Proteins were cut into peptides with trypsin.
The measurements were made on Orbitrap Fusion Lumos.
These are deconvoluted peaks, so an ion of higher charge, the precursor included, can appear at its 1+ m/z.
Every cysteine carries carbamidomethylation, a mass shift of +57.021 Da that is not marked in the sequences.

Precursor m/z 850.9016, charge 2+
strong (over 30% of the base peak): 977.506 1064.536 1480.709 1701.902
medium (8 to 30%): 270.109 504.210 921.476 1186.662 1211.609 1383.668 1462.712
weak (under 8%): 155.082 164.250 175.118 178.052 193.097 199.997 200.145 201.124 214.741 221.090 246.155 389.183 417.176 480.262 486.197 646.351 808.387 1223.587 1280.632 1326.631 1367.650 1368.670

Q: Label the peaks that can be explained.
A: 175.118: y1; 646.351: y5; 977.506: y8; 1064.536: y9; 1211.609: y10; 1326.631: y11; 1383.668: y12; 1480.709: y13; 221.090: b2; 1462.712: y13-H2O; 193.097: a2; 155.082: PG internal; 270.109: PGD internal; 417.176: PGDF internal; 504.210: PGDFS internal

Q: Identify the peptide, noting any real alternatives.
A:
- GYPGDFSPSFTELQR (confidence 99%)

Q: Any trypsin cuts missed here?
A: Zero.

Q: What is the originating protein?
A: 2'-5'-oligoadenylate synthase-like protein 2 (Oasl2, Q9Z2F2), residues 184 to 198.

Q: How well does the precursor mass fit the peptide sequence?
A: Calculated m/z: 850.8994; error: +2.6 ppm.